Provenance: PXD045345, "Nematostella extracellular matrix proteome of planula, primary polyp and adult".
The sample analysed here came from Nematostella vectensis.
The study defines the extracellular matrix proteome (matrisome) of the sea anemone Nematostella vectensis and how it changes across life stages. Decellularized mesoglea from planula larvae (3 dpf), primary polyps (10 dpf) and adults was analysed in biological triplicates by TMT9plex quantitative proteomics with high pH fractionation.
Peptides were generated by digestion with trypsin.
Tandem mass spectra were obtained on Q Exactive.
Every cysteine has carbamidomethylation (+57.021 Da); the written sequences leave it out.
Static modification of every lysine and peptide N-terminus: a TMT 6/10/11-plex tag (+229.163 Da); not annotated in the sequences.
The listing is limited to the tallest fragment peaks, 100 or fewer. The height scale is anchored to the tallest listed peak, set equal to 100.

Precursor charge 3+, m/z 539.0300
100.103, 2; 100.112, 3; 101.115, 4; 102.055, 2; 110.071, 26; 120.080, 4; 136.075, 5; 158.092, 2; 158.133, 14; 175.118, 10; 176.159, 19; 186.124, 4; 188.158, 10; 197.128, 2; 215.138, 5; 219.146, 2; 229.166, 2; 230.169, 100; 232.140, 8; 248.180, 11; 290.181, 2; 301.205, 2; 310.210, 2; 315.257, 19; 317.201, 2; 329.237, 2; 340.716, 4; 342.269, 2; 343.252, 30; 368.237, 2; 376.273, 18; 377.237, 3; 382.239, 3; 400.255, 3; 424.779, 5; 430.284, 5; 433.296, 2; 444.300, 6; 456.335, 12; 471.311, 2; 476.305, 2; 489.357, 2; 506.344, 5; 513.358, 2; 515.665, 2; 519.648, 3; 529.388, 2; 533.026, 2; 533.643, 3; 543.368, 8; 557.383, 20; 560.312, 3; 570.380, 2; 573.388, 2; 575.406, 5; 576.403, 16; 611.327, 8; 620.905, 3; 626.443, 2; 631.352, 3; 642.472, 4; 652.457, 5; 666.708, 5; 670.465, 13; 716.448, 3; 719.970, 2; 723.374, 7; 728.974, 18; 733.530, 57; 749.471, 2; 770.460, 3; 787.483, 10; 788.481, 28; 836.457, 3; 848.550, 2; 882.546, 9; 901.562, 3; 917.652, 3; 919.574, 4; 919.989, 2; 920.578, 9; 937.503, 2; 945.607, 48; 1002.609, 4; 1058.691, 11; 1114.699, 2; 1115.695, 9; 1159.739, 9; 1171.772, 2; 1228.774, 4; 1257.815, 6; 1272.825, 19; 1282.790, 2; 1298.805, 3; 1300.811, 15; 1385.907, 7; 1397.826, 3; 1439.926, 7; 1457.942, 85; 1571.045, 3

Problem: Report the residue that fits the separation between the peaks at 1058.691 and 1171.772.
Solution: gap=113.081; residue=leucine or isoleucine (L/I); residue mass=113.084

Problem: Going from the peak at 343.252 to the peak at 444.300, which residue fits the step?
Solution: The difference is 101.048, which corresponds to threonine (T), residue mass 101.048.

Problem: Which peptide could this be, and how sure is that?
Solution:
* ITLLPDKK (confidence 0.99)

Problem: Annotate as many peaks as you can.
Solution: cleaved tag (230.169), a1+ (315.257), b1+ (343.252), y1+ (376.273), y3++ (424.779), b2+ (444.300), a3+ (529.388), parent-H2O+++ (533.026), b3+ (557.383), a4+ (642.472), b4-H2O+ (652.457), b4+ (670.465), y2+ (733.530), y3+ (848.550), b6+ (882.546), y4+ (945.607), y5+ (1058.691), y6+ (1171.772), y7+ (1272.825)

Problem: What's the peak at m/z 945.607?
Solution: The ion observed at m/z 945.607 is y4+. It represents the last 4 residues (PDKK), charge 1+.